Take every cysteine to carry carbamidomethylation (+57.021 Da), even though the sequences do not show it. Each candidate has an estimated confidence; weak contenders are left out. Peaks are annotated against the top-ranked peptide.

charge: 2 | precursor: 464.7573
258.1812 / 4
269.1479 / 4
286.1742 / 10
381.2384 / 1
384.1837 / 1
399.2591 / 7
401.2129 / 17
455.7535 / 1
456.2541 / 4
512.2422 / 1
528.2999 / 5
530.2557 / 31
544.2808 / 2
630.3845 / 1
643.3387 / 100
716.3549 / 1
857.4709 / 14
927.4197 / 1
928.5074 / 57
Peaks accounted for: y3 +PER = 401.2129 | y4 +E = 530.2557 | y5 +L = 643.3387 | y6 +K[hydroxyisobutyryl] = 857.4709 | b2 +AK[hydroxyisobutyryl] = 286.1742 | b3 +L = 399.2591 | b4 +E = 528.2999 | y3-NH3 = 384.1837 | y4-H2O = 512.2422 | b2-NH3 = 269.1479 | a2 = 258.1812 | p-H2O^2 = 455.7535 | p = 928.5074
Candidates:
1. AK[hydroxyisobutyryl]LEPER, probability 90%
Theoretical neutral mass: 927.5025 Da; Precursor error: -2.7 ppm; Share of listed intensity explained: 96%; Cleavages seen: 4 of 6; Taxon: Mus musculus

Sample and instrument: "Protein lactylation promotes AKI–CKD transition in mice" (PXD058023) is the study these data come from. The sample was sourced from Mus musculus. Sample conditions: material: kidney. The digesting enzyme was trypsin. Mass spectrometer used: timsTOF Pro. Multiply charged fragments may be listed at their singly charged m/z, since the data were charge-deconvoluted.